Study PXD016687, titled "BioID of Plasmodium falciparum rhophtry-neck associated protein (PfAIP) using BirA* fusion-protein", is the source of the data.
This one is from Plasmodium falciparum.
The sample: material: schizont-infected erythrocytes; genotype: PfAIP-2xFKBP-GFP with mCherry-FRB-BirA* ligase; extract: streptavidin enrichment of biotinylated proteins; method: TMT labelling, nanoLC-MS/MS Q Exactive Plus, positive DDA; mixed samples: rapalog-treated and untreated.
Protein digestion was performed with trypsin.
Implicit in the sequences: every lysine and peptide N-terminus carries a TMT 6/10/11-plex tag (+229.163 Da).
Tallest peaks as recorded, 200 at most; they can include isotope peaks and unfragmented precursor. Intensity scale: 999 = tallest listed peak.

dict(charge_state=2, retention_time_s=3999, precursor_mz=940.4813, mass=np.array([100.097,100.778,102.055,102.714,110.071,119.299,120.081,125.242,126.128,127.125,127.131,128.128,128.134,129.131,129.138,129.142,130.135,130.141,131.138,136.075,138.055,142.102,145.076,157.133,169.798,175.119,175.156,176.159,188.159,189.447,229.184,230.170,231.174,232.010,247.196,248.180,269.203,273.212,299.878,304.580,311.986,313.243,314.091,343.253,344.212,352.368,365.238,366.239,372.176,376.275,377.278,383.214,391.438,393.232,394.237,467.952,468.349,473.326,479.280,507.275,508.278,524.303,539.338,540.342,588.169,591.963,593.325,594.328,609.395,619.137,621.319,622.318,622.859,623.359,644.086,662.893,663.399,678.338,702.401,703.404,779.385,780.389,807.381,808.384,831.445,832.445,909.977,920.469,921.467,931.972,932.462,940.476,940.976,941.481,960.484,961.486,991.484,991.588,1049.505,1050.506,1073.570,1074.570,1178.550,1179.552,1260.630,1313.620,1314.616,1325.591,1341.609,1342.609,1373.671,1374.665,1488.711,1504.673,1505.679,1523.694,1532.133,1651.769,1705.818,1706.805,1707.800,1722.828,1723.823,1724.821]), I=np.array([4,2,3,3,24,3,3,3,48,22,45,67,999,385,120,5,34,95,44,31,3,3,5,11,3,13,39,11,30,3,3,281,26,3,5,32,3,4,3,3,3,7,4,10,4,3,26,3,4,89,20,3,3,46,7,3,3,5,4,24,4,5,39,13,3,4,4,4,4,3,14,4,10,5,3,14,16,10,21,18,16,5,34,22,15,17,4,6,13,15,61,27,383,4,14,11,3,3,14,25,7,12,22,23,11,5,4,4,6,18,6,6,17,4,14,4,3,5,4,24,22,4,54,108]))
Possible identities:
  YNNGELEEYYK, 0.99
Molecular formula: C80[13C]8H128N16[15N]2O27
Precursor error: +4.0 ppm
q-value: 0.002
Measured neutral mass: 1878.948 Da
Annotation: 376.275 [y1 +K]; 539.338 [y2 +Y]; 702.401 [y3 +Y]; 831.445 [y4 +E]; 960.484 [y5 +E]; 1073.570 [y6 +L]; 1373.671 [y9 +NGE]; 393.232 [b1 +Y]; 507.275 [b2 +N]; 621.319 [b3 +N]; 678.338 [b4 +G]; 807.381 [b5 +E]; 920.469 [b6 +L]; 1049.505 [b7 +E]; 1178.550 [b8 +E]; 1341.609 [b9 +Y]; 1504.673 [b10 +Y]; 365.238 [a1]; 479.280 [a2]; 593.325 [a3]; 779.385 [a5]; 1313.620 [a9]; 940.476 [parent 2+]; 372.176 [internal ELE]; 102.055 [imm. E]; 136.075 [imm. Y]; 230.170 [intact tag]; 126.128 [tag reporter]; 127.125 [tag reporter]; 127.131 [tag reporter]; 128.128 [tag reporter]; 128.134 [tag reporter]; 129.131 [tag reporter]; 129.138 [tag reporter]; 129.142 [tag reporter]; 130.135 [tag reporter]; 130.141 [tag reporter]; 131.138 [tag reporter]; 231.174 [intact tag isotope]; 366.239 [a1 isotope]; 377.278 [y1 isotope]; 394.237 [b1 isotope]; 508.278 [b2 isotope]; 540.342 [y2 isotope]; 622.318 [b3 isotope]; 703.404 [y3 isotope]; 780.389 [a5 isotope]; 808.384 [b5 isotope]; 961.486 [y5 isotope]; 1179.552 [b8 isotope]; 1314.616 [a9 isotope]; 1374.665 [y9 isotope]